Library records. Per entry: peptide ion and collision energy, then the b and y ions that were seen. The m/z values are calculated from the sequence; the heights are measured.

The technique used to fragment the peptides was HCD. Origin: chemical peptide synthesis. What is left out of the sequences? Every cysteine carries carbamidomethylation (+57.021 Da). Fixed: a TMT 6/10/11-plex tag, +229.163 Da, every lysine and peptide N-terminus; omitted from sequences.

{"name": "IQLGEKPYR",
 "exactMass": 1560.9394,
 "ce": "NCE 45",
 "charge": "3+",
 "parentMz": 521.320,
 "MZ": [175.119, 338.182, 343.254, 396.750, 435.235, 471.313, 489.782, 546.324, 564.363, 584.397, 610.353, 641.418, 770.461, 792.493, 978.557, 1091.641, 1219.700],
 "abundance": [99, 6, 80, 20, 54, 100, 7, 10, 24, 21, 20, 27, 36, 9, 29, 21, 14],
 "ann": ["y1", "y2", "b1", "y4 2+", "y3", "b2", "y6 2+", "y7 2+", "b6 2+", "b3", "y8 2+", "b4", "b5", "y4", "y6", "y7", "y8"]}

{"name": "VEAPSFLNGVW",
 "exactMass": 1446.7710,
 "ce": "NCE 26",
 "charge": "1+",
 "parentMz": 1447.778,
 "MZ": [329.239, 458.281, 529.318, 626.371, 713.403, 860.472, 919.467, 973.556, 990.504, 1087.599, 1119.547, 1144.620, 1243.688],
 "abundance": [6, 15, 31, 3, 10, 23, 22, 37, 9, 34, 5, 28, 100],
 "ann": ["b1", "b2", "b3", "b4", "b5", "b6", "y8", "b7", "y9", "b8", "y10", "b9", "b10"]}

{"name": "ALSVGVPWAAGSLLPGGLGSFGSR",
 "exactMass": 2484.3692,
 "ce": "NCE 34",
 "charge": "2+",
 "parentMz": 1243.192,
 "MZ": [175.119, 301.207, 319.172, 414.291, 466.241, 501.323, 553.273, 600.392, 610.294, 657.413, 723.378, 756.482, 780.400, 837.421, 853.534, 865.455, 934.474, 1039.614, 1047.558, 1110.651, 1160.642, 1181.688, 1247.674, 1304.696, 1325.741, 1375.733, 1438.826, 1446.770, 1551.910, 1632.849, 1729.902, 1885.992],
 "abundance": [3, 16, 2, 20, 2, 28, 1, 22, 4, 69, 2, 100, 1, 3, 2, 3, 39, 5, 8, 8, 4, 5, 4, 11, 2, 11, 3, 8, 8, 2, 36, 4],
 "ann": ["y1", "b1", "y3", "b2", "y4", "b3", "y5", "b4", "y6", "b5", "y7", "b6", "y8", "y9", "b7", "y18 2+", "y10", "b8", "y11", "b9", "y12", "b10", "y13", "y14", "b12", "y15", "b13", "y16", "b14", "y17", "y18", "y20"]}

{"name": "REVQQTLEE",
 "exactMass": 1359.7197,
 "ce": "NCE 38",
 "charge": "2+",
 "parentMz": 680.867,
 "MZ": [148.060, 277.103, 371.724, 386.271, 390.187, 435.753, 486.277, 515.314, 542.819, 607.341, 614.382, 742.441, 870.500, 971.547, 1084.631, 1213.674],
 "abundance": [11, 9, 14, 7, 3, 50, 100, 8, 49, 62, 9, 17, 14, 15, 7, 2],
 "ann": ["y1", "y2", "b4 2+", "b1", "y3", "b5 2+", "b6 2+", "b2", "b7 2+", "b8 2+", "b3", "b4", "b5", "b6", "b7", "b8"]}

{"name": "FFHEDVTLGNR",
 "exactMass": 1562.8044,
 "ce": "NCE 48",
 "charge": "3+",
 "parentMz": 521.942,
 "MZ": [175.119, 289.162, 331.187, 346.183, 377.239, 395.708, 453.221, 459.267, 524.307, 560.315, 659.383, 661.366, 774.410, 903.453, 905.435],
 "abundance": [22, 2, 14, 12, 100, 6, 21, 12, 95, 16, 11, 9, 6, 3, 2],
 "ann": ["y1", "y2", "b3 2+", "y3", "b1", "b4 2+", "b5 2+", "y4", "b2", "y5", "y6", "b3", "y7", "y8", "b5"]}

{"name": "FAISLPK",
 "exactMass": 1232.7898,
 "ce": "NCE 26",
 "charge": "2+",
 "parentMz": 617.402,
 "MZ": [376.276, 377.239, 448.276, 473.328, 561.360, 586.413, 648.392, 673.445, 761.476, 786.529, 857.566],
 "abundance": [5, 37, 38, 100, 52, 17, 27, 56, 49, 24, 28],
 "ann": ["y1", "b1", "b2", "y2", "b3", "y3", "b4", "y4", "b5", "y5", "y6"]}

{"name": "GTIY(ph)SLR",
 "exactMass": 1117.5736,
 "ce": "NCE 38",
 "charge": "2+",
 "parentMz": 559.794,
 "MZ": [175.119, 287.192, 288.203, 375.235, 388.239, 501.323, 618.265, 731.349, 744.353, 831.385, 832.396],
 "abundance": [100, 11, 9, 4, 19, 50, 9, 8, 22, 38, 19],
 "ann": ["y1", "b1", "y2", "y3", "b2", "b3", "y4", "y5", "b4", "b5", "y6"]}